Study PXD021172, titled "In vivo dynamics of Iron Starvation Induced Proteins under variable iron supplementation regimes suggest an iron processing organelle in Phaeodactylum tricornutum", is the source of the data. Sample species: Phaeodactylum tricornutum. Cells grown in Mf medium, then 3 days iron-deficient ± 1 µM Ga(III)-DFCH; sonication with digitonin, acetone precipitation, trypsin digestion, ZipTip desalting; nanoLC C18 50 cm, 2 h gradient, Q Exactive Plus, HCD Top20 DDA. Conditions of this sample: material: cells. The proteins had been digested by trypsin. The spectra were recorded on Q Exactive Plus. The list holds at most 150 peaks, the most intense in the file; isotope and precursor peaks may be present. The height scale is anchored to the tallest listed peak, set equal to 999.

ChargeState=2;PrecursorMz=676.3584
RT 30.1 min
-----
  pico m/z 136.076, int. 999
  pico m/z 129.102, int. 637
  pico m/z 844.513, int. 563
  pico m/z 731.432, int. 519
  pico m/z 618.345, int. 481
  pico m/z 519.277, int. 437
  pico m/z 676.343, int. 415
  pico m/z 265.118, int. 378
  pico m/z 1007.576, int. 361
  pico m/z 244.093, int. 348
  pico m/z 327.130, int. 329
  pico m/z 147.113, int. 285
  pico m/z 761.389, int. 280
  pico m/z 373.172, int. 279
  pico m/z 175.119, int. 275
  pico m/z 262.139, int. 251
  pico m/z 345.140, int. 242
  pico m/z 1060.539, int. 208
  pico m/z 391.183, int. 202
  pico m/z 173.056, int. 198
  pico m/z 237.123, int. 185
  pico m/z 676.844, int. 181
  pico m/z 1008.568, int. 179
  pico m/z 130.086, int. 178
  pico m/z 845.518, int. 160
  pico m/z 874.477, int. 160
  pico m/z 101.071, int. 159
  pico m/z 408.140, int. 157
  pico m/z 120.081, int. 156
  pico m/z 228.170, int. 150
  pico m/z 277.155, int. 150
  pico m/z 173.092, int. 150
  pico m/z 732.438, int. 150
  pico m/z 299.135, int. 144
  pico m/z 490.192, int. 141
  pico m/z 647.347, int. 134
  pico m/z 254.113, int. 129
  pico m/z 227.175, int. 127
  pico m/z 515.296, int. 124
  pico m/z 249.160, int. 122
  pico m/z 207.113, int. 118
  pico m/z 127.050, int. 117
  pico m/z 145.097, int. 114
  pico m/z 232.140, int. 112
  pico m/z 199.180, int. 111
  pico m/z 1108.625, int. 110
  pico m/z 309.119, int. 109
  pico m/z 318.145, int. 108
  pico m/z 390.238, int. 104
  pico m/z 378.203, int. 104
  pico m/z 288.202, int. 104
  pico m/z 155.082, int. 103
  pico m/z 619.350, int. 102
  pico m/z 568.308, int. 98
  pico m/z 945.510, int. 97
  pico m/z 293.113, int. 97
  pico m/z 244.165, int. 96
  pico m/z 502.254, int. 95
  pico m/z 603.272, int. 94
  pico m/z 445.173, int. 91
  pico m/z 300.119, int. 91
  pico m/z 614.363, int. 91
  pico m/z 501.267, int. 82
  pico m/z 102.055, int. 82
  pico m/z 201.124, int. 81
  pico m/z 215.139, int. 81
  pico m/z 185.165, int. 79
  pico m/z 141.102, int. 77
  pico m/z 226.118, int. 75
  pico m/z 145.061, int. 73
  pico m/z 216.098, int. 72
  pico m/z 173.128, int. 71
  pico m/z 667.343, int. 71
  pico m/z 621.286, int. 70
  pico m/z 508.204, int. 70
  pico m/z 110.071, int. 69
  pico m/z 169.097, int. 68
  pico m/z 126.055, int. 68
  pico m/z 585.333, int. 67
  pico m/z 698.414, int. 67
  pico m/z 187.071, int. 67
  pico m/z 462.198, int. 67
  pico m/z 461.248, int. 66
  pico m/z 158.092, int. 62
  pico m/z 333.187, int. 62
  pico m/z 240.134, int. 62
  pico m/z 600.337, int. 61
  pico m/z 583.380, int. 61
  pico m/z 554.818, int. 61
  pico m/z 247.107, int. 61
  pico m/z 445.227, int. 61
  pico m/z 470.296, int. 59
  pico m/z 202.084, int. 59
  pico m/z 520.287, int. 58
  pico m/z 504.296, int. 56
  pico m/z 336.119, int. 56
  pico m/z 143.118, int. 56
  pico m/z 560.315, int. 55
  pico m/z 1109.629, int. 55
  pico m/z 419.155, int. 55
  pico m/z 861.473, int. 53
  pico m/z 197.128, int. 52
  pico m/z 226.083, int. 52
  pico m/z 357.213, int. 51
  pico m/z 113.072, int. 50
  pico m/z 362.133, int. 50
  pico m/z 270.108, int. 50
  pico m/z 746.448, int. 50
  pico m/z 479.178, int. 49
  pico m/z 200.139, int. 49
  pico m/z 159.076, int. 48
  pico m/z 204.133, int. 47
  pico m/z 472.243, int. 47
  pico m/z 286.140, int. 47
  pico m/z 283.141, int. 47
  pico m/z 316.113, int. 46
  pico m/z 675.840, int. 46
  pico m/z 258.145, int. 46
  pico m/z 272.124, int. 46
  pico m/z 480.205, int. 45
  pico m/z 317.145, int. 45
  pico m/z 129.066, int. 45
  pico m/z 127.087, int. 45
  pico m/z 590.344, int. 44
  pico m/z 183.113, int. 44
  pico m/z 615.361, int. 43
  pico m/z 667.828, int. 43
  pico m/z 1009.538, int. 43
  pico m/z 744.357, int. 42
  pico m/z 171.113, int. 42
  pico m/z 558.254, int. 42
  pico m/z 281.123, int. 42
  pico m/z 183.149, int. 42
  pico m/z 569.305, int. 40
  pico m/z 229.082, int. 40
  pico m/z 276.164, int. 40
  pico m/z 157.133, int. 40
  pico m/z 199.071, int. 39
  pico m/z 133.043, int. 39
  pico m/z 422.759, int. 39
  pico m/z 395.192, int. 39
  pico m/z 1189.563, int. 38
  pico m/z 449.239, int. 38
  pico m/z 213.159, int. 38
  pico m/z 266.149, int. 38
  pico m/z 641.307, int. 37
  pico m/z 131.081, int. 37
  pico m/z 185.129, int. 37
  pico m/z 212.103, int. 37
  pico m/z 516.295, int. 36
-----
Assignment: GDATYLIVKEDK
Assignment confidence: high
Precursor error: -0.6 ppm | Intensity explained: 59% | Backbone bonds with an ion: 10 of 11 | From protein: plastoquinol--plastocyanin reductase (PHATR_13358, B5Y3C9) | Species: Phaeodactylum tricornutum | Residues whose order the peaks leave open: G1-D2
Fragment matches:
147.113	y1
262.139	y2
391.183	y3
519.277	y4
618.345	y5
731.432	y6
844.513	y7
422.759	y7^2+
1007.576	y8
504.296	y8^2+
1108.625	y9
554.818	y9^2+
173.056	b2
244.093	b3
345.140	b4
508.204	b5
621.286	b6
129.102	y1-H2O
130.086	y1-NH3
373.172	y3-H2O
501.267	y4-H2O
502.254	y4-NH3
600.337	y5-H2O
357.213	y6-H2O^2+
226.083	b3-H2O
327.130	b4-H2O
490.192	b5-H2O
603.272	b6-H2O
145.061	a2
216.098	a3
317.145	a4
480.205	a5
145.097	int. AT-CO
155.082	int. AT-H2O
159.076	int. DA-CO
173.092	int. AT
185.165	int. IV-CO
187.071	int. DA
199.180	int. LI-CO
213.159	int. IV
227.175	int. LI
228.170	int. VK
237.123	int. TY-CO
240.134	int. KE-H2O
247.107	int. TY-H2O
249.160	int. YL-CO
258.145	int. KE
265.118	int. TY
277.155	int. YL
378.203	int. TYL
390.238	int. YLI
449.239	int. ATYL
470.296	int. IVKE
472.243	int. VKED
102.055	E immonium
136.076	Y immonium
619.350	y5 isotope
732.438	y6 isotope
845.518	y7 isotope
1109.629	y9 isotope
Probable second peptide in the scan: YEDALNSVQSAR [z=2] - y1 175.119, b2 293.113, y3 333.187, b3 408.140, y4 461.248, b4 479.178, y5 560.315, y6 647.347, y7 761.389, y8 874.477, y9 945.510, y10 1060.539